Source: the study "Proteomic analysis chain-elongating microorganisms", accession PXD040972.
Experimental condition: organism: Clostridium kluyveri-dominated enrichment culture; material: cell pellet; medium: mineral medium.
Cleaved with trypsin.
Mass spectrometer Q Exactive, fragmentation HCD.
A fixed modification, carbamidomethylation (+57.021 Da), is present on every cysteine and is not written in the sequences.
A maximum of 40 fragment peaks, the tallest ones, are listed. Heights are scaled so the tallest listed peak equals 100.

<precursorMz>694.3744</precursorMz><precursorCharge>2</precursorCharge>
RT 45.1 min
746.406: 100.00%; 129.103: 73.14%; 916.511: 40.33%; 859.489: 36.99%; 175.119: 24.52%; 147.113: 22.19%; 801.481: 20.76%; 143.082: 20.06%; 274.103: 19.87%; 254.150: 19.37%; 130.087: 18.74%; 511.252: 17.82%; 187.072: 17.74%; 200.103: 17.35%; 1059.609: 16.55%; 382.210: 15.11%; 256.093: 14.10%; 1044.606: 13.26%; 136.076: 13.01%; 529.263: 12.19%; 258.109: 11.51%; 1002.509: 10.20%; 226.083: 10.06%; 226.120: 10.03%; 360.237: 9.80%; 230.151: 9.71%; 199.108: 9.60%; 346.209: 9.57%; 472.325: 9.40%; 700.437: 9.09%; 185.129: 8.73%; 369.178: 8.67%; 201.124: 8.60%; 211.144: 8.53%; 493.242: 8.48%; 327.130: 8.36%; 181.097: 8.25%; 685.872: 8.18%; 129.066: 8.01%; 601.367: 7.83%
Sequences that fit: {"AAGESIIPTTTGAAK": "99%"}
Mods: none
Molecular formula: C59H102N16O22
Cleavages seen: 7 of 14
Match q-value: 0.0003
Peaks accounted for: 129.066 -> internal-AG, 129.103 -> y1-H2O, 130.087 -> y1-NH3, 143.082 -> b2, 147.113 -> y1, 181.097 -> internal-PT-H2O, 187.072 -> internal-GE, 199.108 -> internal-PT, 200.103 -> b3, 201.124 -> y2-NH3, 211.144 -> internal-IP, 256.093 -> internal-GES-H2O, 258.109 -> internal-AGE, 274.103 -> internal-GES, 346.209 -> y4, 511.252 -> b6-H2O, 529.263 -> b6, 746.406 -> y8, 859.489 -> y9, 1059.609 -> y11